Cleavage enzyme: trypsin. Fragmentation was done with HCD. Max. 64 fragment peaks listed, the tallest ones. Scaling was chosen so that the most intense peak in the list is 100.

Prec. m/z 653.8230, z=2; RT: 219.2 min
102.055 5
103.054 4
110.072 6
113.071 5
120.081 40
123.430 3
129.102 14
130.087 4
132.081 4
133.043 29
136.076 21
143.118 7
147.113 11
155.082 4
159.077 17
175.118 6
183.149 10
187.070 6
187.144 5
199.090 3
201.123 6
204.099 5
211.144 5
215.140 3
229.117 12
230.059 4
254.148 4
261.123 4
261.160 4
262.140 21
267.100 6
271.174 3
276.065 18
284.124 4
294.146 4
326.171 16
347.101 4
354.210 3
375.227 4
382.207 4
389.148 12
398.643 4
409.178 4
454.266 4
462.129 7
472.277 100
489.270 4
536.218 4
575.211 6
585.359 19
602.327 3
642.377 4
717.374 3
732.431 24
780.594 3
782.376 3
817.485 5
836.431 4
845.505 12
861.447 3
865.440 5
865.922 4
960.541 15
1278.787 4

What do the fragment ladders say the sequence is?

Precursor record: m/z 653.8230 | charge 2+ | neutral mass 1305.631 Da.

y ladder from the C-terminus, baseline water + proton = 19.018:
y1 147.113: +128.095 = K
y2 262.140: +115.027 = D
y3 375.227: +113.087 = L/I
y4 472.277: +97.050 = P
y5 585.359: +113.082 = L/I
y6 732.431: +147.072 = F
y7 845.505: +113.074 = L/I
y8 960.541: +115.036 = D
Subtracting the last y ion from MH+: 346.10 = possibly C(+57.02) + W (order not shown)

Starting from a proton (1.007), the b series reads from the N-terminus:
b(n) 187.070: +186.063 = possibly W, or A + D, or E + G (order not shown)
b(n) 347.101: +160.031 = C(+57.02)
b(n) 462.129: +115.028 = D
b(n) 575.211: +113.082 = L/I

The steps fix (186.063 Da)C(+57.02)DLFLPLDK, where a mass stands for residues that they leave open. L stands for leucine or isoleucine, which have the same mass.

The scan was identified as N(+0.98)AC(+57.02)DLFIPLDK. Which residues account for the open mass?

- N(+0.98)A: calculated 186.064, observed 186.063
The whole peptide comes to 1305.627 Da, against 1305.631 measured.

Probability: 99%
Peak annotations: y4 at 472.277 | Imm-F at 120.081 | Imm-C(cam) at 133.043 | y6 at 732.431 | y2 at 262.140 | y5 at 585.359 | internal C(+57.02)D at 276.065 | a2 at 159.077 | internal PLD at 326.171 | y8 at 960.541 | y1-H2O at 129.102 | y7 at 845.505 | internal DL at 229.117 | internal C(+57.02)DL at 389.148 | y1 at 147.113 | internal IP-CO at 183.149 | b4 at 462.129 | b5 at 575.211 | internal DL-CO at 201.123 | b2 at 187.070 | internal IP at 211.144 | internal DLFI at 489.270 | internal C(+57.02)DLF at 536.218 | y3 at 375.227 | y4-H2O at 454.266 | y1-NH3 at 130.087 | b3 at 347.101 | internal LF at 261.160